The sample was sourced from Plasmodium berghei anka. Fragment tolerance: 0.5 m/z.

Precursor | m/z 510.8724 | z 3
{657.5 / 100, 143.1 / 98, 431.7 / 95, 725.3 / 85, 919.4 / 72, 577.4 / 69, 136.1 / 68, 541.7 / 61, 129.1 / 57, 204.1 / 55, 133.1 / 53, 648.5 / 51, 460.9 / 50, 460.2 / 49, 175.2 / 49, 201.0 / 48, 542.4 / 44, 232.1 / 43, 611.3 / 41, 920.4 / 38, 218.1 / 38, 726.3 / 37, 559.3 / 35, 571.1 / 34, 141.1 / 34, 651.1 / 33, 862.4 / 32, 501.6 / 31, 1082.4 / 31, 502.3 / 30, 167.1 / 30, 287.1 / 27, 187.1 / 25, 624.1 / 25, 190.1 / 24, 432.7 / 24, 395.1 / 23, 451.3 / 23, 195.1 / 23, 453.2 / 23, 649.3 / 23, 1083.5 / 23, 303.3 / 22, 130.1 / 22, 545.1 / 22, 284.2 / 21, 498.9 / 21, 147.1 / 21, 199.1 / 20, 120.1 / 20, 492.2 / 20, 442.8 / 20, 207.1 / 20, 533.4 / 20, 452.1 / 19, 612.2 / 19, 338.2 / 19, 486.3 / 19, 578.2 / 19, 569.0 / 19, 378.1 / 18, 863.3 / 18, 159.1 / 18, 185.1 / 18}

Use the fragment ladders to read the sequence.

Precursor (3+) at m/z 510.8724: neutral mass 1529.595 Da.

Reading the y ions from the C-terminus, with water plus a proton (19.018) as the start:
y1 175.2: +156.2 = R
y2 338.2: +163.0 = Y
y3 451.3: +113.1 = L/I
y4 611.3: +160.0 = C(+57.02)
y5 725.3: +114.0 = N
y6 862.4: +137.1 = H
y7 919.4: +57.0 = G
y8 1082.4: +163.0 = Y
Difference between MH+ and the last y ion: 448.2 = a gap of unknown composition

Stepping through the b ions from the N-terminus, beginning from a proton (1.007):
b2 218.1: +217.1 = perhaps C(+57.02) + G (order unknown)
b3 378.1: +160.0 = C(+57.02)

From b 378.1, y 1082.4 and the neutral mass: 71.1 = A

Together the steps give <gap 217.1>C(cam)AYGHNC(cam)LYR, with each open stretch written as its mass. L stands for leucine or isoleucine, which have the same mass.

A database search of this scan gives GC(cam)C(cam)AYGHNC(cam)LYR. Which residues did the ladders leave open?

GC(cam) accounts for the 217.1 gap (calc. 217.052).
Calculated mass 1529.596 Da; observed 1529.595 Da.

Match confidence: almost certain
Marked peaks: imm Y at 136.1, y1 at 175.2, a2 at 190.1, b2 at 218.1, y2 at 338.2, b3 at 378.1, y6^2 at 431.7, y3 at 451.3, y7^2 at 460.2, y11^3 at 492.2, y8^2 at 541.7, y9^2 at 577.4, y4 at 611.3, y10^2 at 657.5, y5 at 725.3, y5 iso1 at 726.3, y6 at 862.4, y6 iso1 at 863.3, y7 at 919.4, y8 at 1082.4, y8 iso1 at 1083.5